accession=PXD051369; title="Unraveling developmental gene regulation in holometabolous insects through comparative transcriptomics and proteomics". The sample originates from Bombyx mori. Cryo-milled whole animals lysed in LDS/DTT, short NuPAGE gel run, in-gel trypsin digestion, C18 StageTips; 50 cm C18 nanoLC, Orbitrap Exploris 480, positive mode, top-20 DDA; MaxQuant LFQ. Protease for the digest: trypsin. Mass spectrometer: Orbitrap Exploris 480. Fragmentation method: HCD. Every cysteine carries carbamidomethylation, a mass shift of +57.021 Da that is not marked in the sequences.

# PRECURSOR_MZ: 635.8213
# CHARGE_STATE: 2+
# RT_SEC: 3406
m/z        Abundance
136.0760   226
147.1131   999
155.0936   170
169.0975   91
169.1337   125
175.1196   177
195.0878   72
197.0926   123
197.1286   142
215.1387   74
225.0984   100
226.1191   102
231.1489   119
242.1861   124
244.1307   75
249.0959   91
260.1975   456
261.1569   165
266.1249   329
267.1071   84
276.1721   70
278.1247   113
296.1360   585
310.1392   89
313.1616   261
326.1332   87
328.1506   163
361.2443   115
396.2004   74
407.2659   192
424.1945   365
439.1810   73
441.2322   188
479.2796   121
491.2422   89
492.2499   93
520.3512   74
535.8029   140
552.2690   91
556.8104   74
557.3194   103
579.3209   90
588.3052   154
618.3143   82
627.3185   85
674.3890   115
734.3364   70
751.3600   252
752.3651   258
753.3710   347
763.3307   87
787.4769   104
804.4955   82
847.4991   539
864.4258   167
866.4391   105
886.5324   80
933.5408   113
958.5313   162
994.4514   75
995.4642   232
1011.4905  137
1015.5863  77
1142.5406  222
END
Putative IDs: {"KFEDENFTLK": 0.99}
Measured neutral mass: 1269.628 Da | Termini: one end was not made by the enzyme | Order not fixed by the main ion series: D4-N6
Ion assignments:
ion	m/z
y1	147.1131
y2-H2O	242.1861
y2	260.1975
b2	276.1721
y3	361.2443
prec-NH3 2+	627.3185
b6	763.3307
y7	866.4391
y8	995.4642
y9	1142.5406